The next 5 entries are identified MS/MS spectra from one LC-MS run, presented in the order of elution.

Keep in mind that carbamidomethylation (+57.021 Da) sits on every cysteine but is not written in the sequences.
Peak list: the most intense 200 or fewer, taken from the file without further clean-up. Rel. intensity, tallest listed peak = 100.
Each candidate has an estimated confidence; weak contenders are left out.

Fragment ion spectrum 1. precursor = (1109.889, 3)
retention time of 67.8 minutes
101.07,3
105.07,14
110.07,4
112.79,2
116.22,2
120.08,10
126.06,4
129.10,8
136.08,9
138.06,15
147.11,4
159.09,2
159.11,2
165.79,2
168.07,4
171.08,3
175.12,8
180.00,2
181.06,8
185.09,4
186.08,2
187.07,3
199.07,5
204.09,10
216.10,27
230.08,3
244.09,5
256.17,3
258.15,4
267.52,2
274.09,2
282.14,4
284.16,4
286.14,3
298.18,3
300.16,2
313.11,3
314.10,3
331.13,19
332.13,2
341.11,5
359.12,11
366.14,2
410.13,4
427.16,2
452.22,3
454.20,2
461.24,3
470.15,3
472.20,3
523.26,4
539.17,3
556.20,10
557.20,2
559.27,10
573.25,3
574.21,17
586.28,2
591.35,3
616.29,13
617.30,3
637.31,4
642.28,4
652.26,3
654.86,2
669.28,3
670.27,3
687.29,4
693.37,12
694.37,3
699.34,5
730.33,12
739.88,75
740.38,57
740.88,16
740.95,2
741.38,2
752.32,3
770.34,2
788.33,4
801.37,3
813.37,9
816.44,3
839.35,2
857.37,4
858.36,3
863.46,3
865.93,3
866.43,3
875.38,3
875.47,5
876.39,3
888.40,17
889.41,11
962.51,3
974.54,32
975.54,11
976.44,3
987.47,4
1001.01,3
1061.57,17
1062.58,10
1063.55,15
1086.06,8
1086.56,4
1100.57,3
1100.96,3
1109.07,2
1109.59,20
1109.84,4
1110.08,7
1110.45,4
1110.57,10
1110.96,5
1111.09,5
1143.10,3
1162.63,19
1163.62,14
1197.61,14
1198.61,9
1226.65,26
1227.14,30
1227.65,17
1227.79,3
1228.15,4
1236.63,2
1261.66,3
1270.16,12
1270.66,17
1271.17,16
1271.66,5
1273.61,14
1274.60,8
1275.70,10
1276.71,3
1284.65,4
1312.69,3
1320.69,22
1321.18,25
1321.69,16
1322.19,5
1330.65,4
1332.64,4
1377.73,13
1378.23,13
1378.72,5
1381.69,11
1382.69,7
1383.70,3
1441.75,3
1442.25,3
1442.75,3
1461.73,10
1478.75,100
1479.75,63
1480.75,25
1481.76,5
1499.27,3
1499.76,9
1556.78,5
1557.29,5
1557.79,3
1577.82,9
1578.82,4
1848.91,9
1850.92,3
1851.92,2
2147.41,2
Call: SQDGGELTSPALGLASHQVPPSPLVSANGPGEEK picked at isotope +1
Estimated confidence: 0.90
Order not fixed by the main ion series: S1-Q2, P10-L12, G13-L14, A15-Q18, P30-G31
Fragment matches: 1478.75 (y15), 739.88 (y15++), 1479.75 (y15 isotope), 740.38 (y15++ isotope), 1227.14 (y25++ isotope), 216.10 (b2), 1226.65 (y25++), 1480.75 (y15 2nd isotope), 1321.18 (y27++ isotope), 1320.69 (y27++), 331.13 (b3), 1227.65 (y25++ 2nd isotope), 574.21 (b6), 1270.66 (y26++ isotope), 888.40 (y9), 1271.17 (y26++ 2nd isotope), 740.88 (y15++ 2nd isotope), 1321.69 (y27++ 2nd isotope), 1197.61 (y12), 616.29 (y6), 1270.16 (y26++), 730.33 (y7), 359.12 (int(DGGE)), 1381.69 (y14), 889.41 (y9 isotope), 559.27 (y5), 556.20 (b6-H2O), 1461.73 (b31++), 1577.82 (y16), 1198.61 (y12 isotope), 1848.91 (b19), 129.10 (y1-H2O), 1086.06 (y22++), 1382.69 (y14 isotope), 1481.76 (y15 3rd isotope), 1271.66 (y26++ 3rd isotope), 199.07 (b2-NH3), 244.09 (int(QD)), 1322.19 (y27++ 3rd isotope), 1284.65 (y13), 857.37 (b9-H2O), 185.09 (int(SP)), 110.07 (immonium H), 147.11 (y1), 687.29 (b7), 1228.15 (y25++ 3rd isotope), 1086.56 (y22++ isotope), 258.15 (y2-H2O), 282.14 (int(PPS)), 987.47 (y10), 1578.82 (y16 isotope), 298.18 (int(SPL)), 1442.75 (y29++ 2nd isotope), 591.35 (int(PPSPLV)), 1001.01 (y20++), 876.39 (b9 isotope), 670.27 (b7-NH3), 669.28 (b7-H2O), 314.10 (b3-NH3), 1383.70 (y14 2nd isotope), 1100.57 (y11), 286.14 (int(TSP)), 1441.75 (y29++), 617.30 (y6 isotope), 801.37 (y8), 875.38 (b9), 101.07 (immonium Q), 313.11 (b3-H2O), 452.22 (int(SHQV)), 1442.25 (y29++ isotope), 230.08 (int(DGG)), 187.07 (int(GE)), 741.38 (y15++ 3rd isotope), 332.13 (b3 isotope), 770.34 (b8-H2O), 300.16 (int(GEL)), 427.16 (b5-H2O)

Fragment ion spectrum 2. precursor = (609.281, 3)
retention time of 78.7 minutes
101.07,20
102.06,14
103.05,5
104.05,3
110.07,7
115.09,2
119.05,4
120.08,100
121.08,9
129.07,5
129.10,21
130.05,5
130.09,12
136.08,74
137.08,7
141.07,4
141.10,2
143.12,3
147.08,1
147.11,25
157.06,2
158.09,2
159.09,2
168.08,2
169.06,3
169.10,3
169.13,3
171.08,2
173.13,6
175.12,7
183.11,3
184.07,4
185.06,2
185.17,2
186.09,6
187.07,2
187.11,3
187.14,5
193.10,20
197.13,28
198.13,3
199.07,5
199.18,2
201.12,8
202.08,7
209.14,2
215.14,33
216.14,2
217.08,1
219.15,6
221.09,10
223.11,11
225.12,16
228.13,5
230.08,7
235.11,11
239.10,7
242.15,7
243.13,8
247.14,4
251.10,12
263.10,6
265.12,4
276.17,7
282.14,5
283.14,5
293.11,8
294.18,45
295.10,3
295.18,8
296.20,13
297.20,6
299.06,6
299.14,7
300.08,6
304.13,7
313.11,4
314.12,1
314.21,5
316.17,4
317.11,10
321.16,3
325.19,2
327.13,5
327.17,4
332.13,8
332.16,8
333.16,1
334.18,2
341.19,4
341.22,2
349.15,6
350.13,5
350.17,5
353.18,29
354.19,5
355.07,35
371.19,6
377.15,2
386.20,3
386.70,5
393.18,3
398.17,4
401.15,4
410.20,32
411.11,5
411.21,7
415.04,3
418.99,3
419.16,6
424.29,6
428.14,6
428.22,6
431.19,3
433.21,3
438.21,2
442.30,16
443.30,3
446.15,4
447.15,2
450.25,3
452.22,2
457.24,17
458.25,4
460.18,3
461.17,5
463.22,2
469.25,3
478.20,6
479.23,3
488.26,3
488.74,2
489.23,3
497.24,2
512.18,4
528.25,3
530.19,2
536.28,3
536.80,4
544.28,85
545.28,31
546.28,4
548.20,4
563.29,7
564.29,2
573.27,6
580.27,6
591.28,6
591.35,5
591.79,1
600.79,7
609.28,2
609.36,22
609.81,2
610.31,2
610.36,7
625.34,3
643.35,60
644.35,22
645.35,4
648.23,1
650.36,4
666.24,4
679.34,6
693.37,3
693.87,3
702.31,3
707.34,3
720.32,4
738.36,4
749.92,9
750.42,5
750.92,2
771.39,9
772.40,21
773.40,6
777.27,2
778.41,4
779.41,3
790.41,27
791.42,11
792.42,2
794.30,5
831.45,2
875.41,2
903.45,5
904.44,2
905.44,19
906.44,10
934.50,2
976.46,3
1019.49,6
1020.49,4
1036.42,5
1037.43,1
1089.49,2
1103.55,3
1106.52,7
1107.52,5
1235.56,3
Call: ELQGYESNDFVSYFK
Estimated confidence: 0.99
Order not fixed by the main ion series: E1-L2
Fragment matches: 120.08 (immonium F), 544.28 (y4), 136.08 (immonium Y), 643.35 (y5), 294.18 (y2), 215.14 (a2), 410.20 (b4-H2O), 545.28 (y4 isotope), 353.18 (b3-H2O), 790.41 (y6), 147.11 (y1), 644.35 (y5 isotope), 129.10 (y1-H2O), 772.40 (y6-H2O), 193.10 (int(GY-CO)), 101.07 (immonium Q), 905.44 (y7), 457.24 (y3), 225.12 (b2-H2O), 102.06 (a1), 130.09 (y1-NH3), 251.10 (int(SY)), 235.11 (int(DF-CO)), 791.42 (y6 isotope), 223.11 (int(SY-CO)), 317.11 (int(SND)), 906.44 (y7 isotope), 221.09 (int(GY)), 121.08 (immonium F isotope), 293.11 (int(YE)), 332.16 (int(VSY-H2O)), 332.13 (int(GYE-H2O)), 295.18 (y2 isotope), 243.13 (b2), 411.21 (b4-H2O isotope), 1106.52 (y9), 242.15 (int(LQ)), 276.17 (y2-H2O), 137.08 (immonium Y isotope), 202.08 (int(SN)), 230.08 (int(ND)), 563.29 (a5), 371.19 (b3), 573.27 (b5-H2O), 219.15 (int(FV-CO)), 1019.49 (y8), 263.10 (int(DF)), 428.22 (b4), 478.20 (int(QGYE)), 186.09 (int(QG)), 349.15 (int(QGY)), 591.28 (b5), 773.40 (y6-H2O isotope), 386.70 (y6-H2O++), 354.19 (b3-H2O isotope), 350.17 (int(VSY)), 1107.52 (y9 isotope), 199.07 (int(ES-H2O)), 1036.42 (b9), 350.13 (int(GYE)), 458.25 (y3 isotope), 184.07 (int(SN-H2O)), 398.17 (int(SYF)), 247.14 (int(FV)), 645.35 (y5 2nd isotope), 546.28 (y4 2nd isotope), 265.12 (int(YE-CO)), 446.15 (int(ESND)), 720.32 (b6), 316.17 (int(FVS-H2O)), 1020.49 (y8 isotope), 187.11 (int(VS)), 169.10 (int(VS-H2O)), 702.31 (b6-H2O), 1235.56 (y10), 625.34 (y5-H2O), 609.28 (p+++), 216.14 (a2 isotope), 334.18 (int(FVS)), 564.29 (a5 isotope), 1089.49 (y9-NH3), 792.42 (y6 2nd isotope), 377.15 (int(NDF)), 497.24 (int(FVSY)), 447.15 (int(ESND) isotope), 158.09 (int(QG-CO)), 217.08 (int(ES)), 1037.43 (b9 isotope), 333.16 (int(VSY-H2O) isotope)

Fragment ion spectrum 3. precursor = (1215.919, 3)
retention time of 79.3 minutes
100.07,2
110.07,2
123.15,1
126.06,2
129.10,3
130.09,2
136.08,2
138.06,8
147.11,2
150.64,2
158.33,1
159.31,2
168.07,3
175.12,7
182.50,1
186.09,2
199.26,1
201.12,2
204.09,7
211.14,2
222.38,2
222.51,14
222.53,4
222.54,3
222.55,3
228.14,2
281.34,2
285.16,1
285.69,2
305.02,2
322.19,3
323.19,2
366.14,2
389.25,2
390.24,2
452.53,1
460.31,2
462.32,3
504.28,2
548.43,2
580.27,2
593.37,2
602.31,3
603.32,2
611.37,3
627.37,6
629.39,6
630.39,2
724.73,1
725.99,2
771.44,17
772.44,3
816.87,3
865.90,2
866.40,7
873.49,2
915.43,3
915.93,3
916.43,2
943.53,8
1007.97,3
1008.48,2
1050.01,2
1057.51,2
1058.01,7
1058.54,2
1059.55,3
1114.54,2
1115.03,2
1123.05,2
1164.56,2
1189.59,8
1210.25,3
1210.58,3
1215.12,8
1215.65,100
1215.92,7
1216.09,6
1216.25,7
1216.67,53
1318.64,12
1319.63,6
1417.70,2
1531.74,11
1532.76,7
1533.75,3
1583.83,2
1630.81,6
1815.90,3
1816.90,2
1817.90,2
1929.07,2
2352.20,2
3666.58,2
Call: KNHEEEMKEFSNQVVGQVNVEMDATPGIDLTR picked at isotope +1
Estimated confidence: 0.90
Order not fixed by the main ion series: K1-V14, G16-Q17, A24-T25, P26-I28, L30-T31
Fragment matches: 771.44 (y7), 1318.64 (y12), 1531.74 (y14), 943.53 (y9), 1189.59 (y11), 1058.01 (b18++ isotope), 1532.76 (y14 isotope), 175.12 (y1), 866.40 (b14++ isotope), 1630.81 (y15), 1319.63 (y12 isotope), 772.44 (y7 isotope), 915.93 (b15++ isotope), 1815.90 (y17), 915.43 (b15++), 1533.75 (y14 2nd isotope), 1059.55 (y10 isotope), 1007.97 (b17++), 1115.03 (b19++ isotope), 1816.90 (y17 isotope), 110.07 (immonium H), 1057.51 (b18++), 1817.90 (y17 2nd isotope), 389.25 (y3), 1417.70 (y13), 504.28 (y4), 1058.54 (y10), 1008.48 (b17++ isotope), 1114.54 (b19++), 865.90 (b14++), 916.43 (b15++ 2nd isotope), 285.16 (int(VGQ))

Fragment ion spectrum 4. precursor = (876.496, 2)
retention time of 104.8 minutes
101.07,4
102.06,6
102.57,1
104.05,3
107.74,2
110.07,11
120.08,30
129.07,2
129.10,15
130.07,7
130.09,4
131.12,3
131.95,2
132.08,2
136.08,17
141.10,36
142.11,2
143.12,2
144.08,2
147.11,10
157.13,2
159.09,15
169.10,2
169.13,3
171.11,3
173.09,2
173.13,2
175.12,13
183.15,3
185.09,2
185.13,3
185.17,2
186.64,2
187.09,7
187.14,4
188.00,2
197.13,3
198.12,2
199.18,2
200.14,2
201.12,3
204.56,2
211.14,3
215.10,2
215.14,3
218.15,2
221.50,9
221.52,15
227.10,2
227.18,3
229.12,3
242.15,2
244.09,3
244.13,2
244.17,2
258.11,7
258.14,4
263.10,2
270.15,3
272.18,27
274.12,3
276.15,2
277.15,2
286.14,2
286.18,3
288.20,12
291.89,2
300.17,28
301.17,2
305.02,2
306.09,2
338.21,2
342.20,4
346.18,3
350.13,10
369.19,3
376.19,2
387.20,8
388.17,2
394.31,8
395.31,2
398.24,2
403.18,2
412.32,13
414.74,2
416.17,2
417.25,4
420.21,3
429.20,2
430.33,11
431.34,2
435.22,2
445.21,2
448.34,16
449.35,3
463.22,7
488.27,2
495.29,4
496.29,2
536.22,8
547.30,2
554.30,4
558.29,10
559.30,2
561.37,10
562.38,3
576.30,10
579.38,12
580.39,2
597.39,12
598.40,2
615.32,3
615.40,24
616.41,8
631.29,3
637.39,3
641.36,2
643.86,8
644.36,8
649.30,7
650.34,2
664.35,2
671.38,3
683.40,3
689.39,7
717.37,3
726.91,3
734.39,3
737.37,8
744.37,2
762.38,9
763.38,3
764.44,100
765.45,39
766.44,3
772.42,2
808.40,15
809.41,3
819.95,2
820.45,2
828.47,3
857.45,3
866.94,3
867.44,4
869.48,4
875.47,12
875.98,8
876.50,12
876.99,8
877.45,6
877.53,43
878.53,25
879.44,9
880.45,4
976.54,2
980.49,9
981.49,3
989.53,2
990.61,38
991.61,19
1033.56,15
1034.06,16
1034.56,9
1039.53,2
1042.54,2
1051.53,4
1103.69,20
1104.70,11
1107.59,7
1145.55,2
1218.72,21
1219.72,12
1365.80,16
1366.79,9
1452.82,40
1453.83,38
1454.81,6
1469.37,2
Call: IWSFDLLLPLHELR
Estimated confidence: 0.99
Order not fixed by the main ion series: P9-L10
Fragment matches: 764.44 (y6), 1452.82 (y12), 765.45 (y6 isotope), 1453.83 (y12 isotope), 990.61 (y8), 120.08 (immonium F), 300.17 (b2), 272.18 (a2), 1218.72 (y10), 1103.69 (y9), 991.61 (y8 isotope), 1365.80 (y11), 159.09 (immonium W), 175.12 (y1), 1219.72 (y10 isotope), 876.50 (p++), 288.20 (y2), 1104.70 (y9 isotope), 110.07 (immonium H), 350.13 (int(SFD)), 762.38 (b6), 1366.79 (y11 isotope), 876.99 (p++ isotope), 536.22 (int(WSFD)), 387.20 (b3), 463.22 (int(SFDL)), 649.30 (b5), 102.06 (immonium E), 417.25 (y3), 554.30 (y4), 342.20 (int(DLL)), 227.18 (int(LL)), 631.29 (b5-H2O), 229.12 (int(DL)), 857.45 (b7-H2O), 211.14 (int(LP)), 369.19 (b3-H2O), 726.91 (y12++), 683.40 (y11++), 201.12 (int(DL-CO)), 763.38 (b6 isotope), 183.15 (int(LP-CO)), 301.17 (b2 isotope), 819.95 (y13++), 744.37 (b6-H2O), 263.10 (int(FD)), 376.19 (int(FDL)), 199.18 (int(LL-CO))

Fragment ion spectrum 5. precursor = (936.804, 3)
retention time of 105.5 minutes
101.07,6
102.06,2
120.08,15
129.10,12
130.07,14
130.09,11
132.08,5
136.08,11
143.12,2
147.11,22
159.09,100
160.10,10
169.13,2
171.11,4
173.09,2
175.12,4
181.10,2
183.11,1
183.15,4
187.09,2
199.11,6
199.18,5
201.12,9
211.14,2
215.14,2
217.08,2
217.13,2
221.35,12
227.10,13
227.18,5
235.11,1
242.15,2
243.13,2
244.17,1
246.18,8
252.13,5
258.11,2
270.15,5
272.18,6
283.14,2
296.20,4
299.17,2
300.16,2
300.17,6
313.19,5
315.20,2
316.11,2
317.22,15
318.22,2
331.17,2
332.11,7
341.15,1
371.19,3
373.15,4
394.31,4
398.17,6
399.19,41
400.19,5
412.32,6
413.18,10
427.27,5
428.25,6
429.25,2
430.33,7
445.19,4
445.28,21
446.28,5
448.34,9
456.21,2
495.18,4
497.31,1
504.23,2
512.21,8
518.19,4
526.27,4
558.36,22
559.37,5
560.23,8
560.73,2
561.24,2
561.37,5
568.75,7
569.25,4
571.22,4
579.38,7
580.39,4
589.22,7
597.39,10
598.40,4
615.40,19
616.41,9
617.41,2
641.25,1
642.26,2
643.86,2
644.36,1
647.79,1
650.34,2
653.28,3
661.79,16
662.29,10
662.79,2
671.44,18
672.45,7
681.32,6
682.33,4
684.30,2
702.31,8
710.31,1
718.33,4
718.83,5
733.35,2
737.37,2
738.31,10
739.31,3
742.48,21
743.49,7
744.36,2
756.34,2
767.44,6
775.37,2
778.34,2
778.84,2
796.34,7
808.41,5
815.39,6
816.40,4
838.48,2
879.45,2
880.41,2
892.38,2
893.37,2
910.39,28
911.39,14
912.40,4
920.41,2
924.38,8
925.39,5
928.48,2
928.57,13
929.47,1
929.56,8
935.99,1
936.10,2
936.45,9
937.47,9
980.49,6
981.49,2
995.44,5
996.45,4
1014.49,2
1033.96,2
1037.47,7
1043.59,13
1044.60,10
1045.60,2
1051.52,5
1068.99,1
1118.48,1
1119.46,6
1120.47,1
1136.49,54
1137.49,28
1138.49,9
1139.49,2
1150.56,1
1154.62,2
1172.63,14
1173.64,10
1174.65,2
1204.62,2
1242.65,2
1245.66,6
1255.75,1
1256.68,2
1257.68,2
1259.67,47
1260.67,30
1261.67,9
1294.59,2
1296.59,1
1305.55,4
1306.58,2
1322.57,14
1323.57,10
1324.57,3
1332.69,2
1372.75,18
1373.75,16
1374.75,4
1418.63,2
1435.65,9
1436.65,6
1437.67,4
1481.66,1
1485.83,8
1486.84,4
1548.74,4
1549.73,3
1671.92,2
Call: PTAEPGQDNPEWLISEDWALLQAVK picked at isotope +1
Estimated confidence: 0.90
Order not fixed by the main ion series: P1-T2, P5-Q7, P10-E11
Fragment matches: 159.09 (immonium W), 1136.49 (b11), 1259.67 (y11), 399.19 (b4), 1260.67 (y11 isotope), 910.39 (b9), 1137.49 (b11 isotope), 558.36 (y5), 147.11 (y1), 742.48 (y7), 445.28 (y4), 671.44 (y6), 1372.75 (y12), 1373.75 (y12 isotope), 317.22 (y3), 911.39 (b9 isotope), 1172.63 (y10), 1322.57 (b12), 1043.59 (y9), 227.10 (int(EP)), 928.57 (y8), 129.10 (y1-H2O), 130.09 (y1-NH3), 160.10 (immonium W isotope), 1044.60 (y9 isotope), 413.18 (int(PEW)), 1173.64 (y10 isotope), 1323.57 (b12 isotope), 1138.49 (b11 2nd isotope), 1435.65 (b13), 201.12 (int(IS)), 1261.67 (y11 2nd isotope), 512.21 (int(PGQDN)), 1485.83 (y13), 246.18 (y2), 796.34 (b8), 332.11 (int(SED)), 672.45 (y6 isotope), 743.49 (y7 isotope), 681.32 (b7), 300.17 (int(WL)), 428.25 (y4-NH3), 398.17 (int(PGQD)), 272.18 (int(WL-CO)), 1436.65 (b13 isotope), 199.11 (b2), 1119.46 (b11-NH3), 101.07 (immonium Q), 400.19 (b4 isotope), 427.27 (y4-H2O), 270.15 (b3), 313.19 (int(LQA)), 446.28 (y4 isotope), 199.18 (int(LI-CO)), 559.37 (y5 isotope), 252.13 (b3-H2O), 227.18 (int(LI)), 682.33 (b7 isotope), 1437.67 (b13 2nd isotope), 171.11 (a2), 912.40 (b9 2nd isotope), 1374.75 (y12 2nd isotope), 1548.74 (b14), 1486.84 (y13 isotope), 445.19 (int(ISED)), 526.27 (int(PEWL)), 373.15 (int(DWA)), 1305.55 (b12-NH3), 518.19 (int(SEDW)), 1324.57 (b12 2nd isotope), 1549.73 (b14 isotope), 371.19 (a4), 1174.65 (y10 2nd isotope), 242.15 (a3), 102.06 (immonium E), 1139.49 (b11 3rd isotope), 181.10 (b2-H2O), 318.22 (y3 isotope), 1154.62 (y10-H2O), 778.34 (b8-H2O), 283.14 (int(PGQ)), 299.17 (int(QAV)), 173.09 (int(TA)), 893.37 (b9-NH3), 892.38 (b9-H2O), 217.08 (int(SE)), 429.25 (y4-NH3 isotope), 1671.92 (y14), 1418.63 (b13-NH3), 1045.60 (y9 2nd isotope), 183.11 (int(IS-H2O)), 1118.48 (b11-H2O), 1120.47 (b11-NH3 isotope), 341.15 (int(NPE))

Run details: organism=Homo sapiens. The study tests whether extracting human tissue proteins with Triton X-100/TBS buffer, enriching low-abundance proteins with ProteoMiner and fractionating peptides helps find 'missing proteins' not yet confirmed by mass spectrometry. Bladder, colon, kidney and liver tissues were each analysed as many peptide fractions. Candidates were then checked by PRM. The sample: material: kidney tissue; method: LC-MS/MS, Q Exactive HF. Proteolysis was carried out with trypsin. Fragment ions were generated by HCD.